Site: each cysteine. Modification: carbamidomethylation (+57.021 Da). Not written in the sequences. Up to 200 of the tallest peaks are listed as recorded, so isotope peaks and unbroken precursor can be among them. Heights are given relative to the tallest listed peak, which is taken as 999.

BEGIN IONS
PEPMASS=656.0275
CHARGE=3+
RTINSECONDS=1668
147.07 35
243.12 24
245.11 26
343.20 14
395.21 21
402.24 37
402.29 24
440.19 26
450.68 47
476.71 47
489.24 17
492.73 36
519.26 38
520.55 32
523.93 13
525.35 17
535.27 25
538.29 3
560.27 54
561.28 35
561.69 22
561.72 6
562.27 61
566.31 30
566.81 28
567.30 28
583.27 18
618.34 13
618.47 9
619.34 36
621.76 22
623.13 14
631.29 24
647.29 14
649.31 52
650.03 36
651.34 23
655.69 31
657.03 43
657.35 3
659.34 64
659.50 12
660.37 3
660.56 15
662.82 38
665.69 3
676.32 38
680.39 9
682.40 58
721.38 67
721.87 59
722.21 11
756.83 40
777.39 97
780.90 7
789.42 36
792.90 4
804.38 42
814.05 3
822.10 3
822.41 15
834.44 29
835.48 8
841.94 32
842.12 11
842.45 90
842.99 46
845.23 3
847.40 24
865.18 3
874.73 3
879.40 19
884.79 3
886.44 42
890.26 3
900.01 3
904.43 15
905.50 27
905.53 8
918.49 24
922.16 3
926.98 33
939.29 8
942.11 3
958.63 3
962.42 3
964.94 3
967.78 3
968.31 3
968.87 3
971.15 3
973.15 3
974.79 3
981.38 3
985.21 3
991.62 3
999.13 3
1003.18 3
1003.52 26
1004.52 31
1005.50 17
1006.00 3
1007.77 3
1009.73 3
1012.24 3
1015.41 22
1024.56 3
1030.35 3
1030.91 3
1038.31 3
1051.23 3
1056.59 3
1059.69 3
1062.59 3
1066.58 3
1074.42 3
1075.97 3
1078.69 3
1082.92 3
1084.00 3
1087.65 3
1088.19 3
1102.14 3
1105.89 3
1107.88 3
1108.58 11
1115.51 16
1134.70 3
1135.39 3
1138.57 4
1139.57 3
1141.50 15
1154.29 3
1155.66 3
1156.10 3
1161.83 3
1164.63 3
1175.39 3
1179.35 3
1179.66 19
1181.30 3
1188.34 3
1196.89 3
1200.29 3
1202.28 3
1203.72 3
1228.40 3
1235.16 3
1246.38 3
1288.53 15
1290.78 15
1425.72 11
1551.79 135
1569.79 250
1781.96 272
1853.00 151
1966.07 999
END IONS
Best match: LAVLQFYKVDDSGKVQR
Estimated probability: 99%
Calculated mass: 1965.0684 Da
Precursor error: -3.9 ppm
Explained intensity: 53%
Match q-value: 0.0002
Annotation: internal-KVD (343.20) | y7^2+ (395.21) | y3 (402.24) | b5 (525.35) | y10^2+ (566.31) | y10^2+ isotope (566.81) | prec-H2O^3+ (650.03) | y12^2+ (721.38) | y7 (789.42) | b7 (835.48) | y14^2+ (841.94) | y8-H2O (886.44) | y8 (904.43) | y16-NH3^2+ (918.49) | y16^2+ (926.98) | y9 (1003.52) | y9 isotope (1004.52) | y13-H2O (1551.79) | y13 (1569.79) | y15 (1781.96) | y16 (1853.00) | prec (1966.07)

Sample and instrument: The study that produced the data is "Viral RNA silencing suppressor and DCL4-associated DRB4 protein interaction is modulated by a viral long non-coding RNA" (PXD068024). Sample species: Nicotiana benthamiana. Conditions of this sample: material: leaf; treatment: TurboID-EYFP-p14 (bait); extract: streptavidin enrichment of biotinylated proteins; dose: 200 µM biotin; time: 40 h post-infiltration plus 6 h biotin; method: timsTOF Pro 2, DDA. Proteins were digested with trypsin.